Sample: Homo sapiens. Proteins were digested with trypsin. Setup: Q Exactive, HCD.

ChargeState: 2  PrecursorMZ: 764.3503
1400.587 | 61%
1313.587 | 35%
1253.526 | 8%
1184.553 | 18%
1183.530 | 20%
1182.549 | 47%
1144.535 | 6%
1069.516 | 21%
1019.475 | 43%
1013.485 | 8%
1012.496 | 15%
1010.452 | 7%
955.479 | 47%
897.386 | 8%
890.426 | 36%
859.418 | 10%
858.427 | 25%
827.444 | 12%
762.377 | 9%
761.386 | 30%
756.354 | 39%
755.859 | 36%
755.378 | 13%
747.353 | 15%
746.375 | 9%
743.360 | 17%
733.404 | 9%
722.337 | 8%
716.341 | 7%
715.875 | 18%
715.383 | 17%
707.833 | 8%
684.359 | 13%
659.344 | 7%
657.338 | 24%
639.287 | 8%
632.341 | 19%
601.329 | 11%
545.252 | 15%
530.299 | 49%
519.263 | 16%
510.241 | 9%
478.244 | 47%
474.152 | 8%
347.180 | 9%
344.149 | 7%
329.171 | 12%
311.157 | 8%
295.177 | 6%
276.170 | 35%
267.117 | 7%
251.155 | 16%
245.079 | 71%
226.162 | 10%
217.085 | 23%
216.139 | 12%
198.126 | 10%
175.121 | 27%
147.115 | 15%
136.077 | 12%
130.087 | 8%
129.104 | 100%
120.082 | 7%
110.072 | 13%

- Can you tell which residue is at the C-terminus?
  The residue is lysine (K).

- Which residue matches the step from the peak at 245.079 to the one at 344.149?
  They sit 99.070 apart, and that matches valine (V) (residue mass 99.068).

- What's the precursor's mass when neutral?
  Multiplying (m/z − 1.00728) by 2 gives a neutral mass of 1526.686 Da.

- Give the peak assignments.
  y1 147.115, y6 530.299, y7 601.329, y9 858.427, y10 955.479, y10²⁺ 478.244, y11 1012.496, y12 1069.516, y13 1184.553, b2 245.079, b3 344.149, y1-H2O 129.104, y1-NH3 130.087, y8-H2O 743.360, a2 217.085

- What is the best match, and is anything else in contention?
  DEVDGGPPC(cam)APGGTAK - 99%

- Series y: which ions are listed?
  y1, y6, y7, y9, y10, y11, y12 and y13.

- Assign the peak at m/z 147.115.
  m/z 147.115 is labelled y1, which refers to the last residue (K), charge 1+.